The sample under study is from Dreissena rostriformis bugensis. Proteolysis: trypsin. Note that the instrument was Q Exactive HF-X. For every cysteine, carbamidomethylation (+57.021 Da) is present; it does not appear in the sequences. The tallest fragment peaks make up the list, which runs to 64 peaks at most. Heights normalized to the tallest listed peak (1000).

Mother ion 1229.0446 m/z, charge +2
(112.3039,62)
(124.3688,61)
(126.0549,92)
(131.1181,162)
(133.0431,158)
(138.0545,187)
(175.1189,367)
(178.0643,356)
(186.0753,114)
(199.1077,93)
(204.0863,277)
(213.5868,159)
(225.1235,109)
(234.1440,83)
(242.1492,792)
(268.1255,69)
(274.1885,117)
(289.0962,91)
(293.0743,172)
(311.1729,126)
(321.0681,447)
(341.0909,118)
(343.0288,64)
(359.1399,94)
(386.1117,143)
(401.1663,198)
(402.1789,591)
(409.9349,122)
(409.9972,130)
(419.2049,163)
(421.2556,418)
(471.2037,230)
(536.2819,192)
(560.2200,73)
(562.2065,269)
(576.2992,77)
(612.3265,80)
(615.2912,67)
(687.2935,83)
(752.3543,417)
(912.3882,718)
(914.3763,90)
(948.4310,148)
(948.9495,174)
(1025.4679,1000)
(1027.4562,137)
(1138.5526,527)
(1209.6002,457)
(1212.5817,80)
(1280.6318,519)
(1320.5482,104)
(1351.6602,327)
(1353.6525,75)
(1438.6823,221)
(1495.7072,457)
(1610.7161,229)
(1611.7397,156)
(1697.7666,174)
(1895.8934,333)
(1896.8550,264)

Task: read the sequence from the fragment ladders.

Precursor m/z 1229.0446 at 2+ works out to 2456.075 Da neutral mass.

y series | from C-terminus | start H2O + H+ (19.018):
y1 175.1189: +156.1011 = R
y2 274.1885: +99.0696 = V
y3 421.2556: +147.0671 = F
y4 536.2819: +115.0263 = D
y6 752.3543: +216.0724 = a mass that would fit D + T, or E + S
y7 912.3882: +160.0339 = C(+57.02)
y8 1025.4679: +113.0797 = L/I
y9 1138.5526: +113.0847 = L/I
y10 1209.6002: +71.0476 = A
y11 1280.6318: +71.0316 = A
y12 1351.6602: +71.0284 = A
y13 1438.6823: +87.0221 = S
y14 1495.7072: +57.0249 = G
y15 1610.7161: +115.0089 = D
y16 1697.7666: +87.0505 = S
Going from the last y ion to the whole peptide (MH+): 759.32 = a gap that this step does not resolve

Starting from a proton (1.007), the b series reads from the N-terminus:
b2 242.1492: +241.1419 = a mass that would fit L/I + Q
b3 402.1789: +160.0297 = C(+57.02)
b4 562.2065: +160.0276 = C(+57.02)

b 562.2065 plus y 1697.7666 differs from the neutral mass plus two protons by 198.12 = a mass that would fit P + T

Putting the steps together: (241.1419 Da)CC(198.12 Da)SDGSAAALLC(216.0724 Da)DFVR. This is not a full sequence. Any L could be I.

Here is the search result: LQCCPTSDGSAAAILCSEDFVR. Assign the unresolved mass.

241.1419 = LQ (calculated 241.143)
198.12 = PT (calculated 198.100)
216.0724 = SE (calculated 216.075)
Peptide mass: 2456.077 Da (calculated).

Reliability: 99%
Peak annotations:
133.0431 immonium C(cam)
175.1189 y1
199.1077 int(PT)
225.1235 b2-NH3
242.1492 b2
274.1885 y2
289.0962 int(QC)
293.0743 int(CC-CO)
321.0681 int(CC)
359.1399 int(CPT)
401.1663 int(PTSD)
402.1789 b3
421.2556 y3
536.2819 y4
562.2065 b4
752.3543 y6
912.3882 y7
948.4310 y18²⁺
1025.4679 y8
1138.5526 y9
1209.6002 y10
1280.6318 y11
1351.6602 y12
1438.6823 y13
1495.7072 y14
1610.7161 y15
1697.7666 y16
1895.8934 y18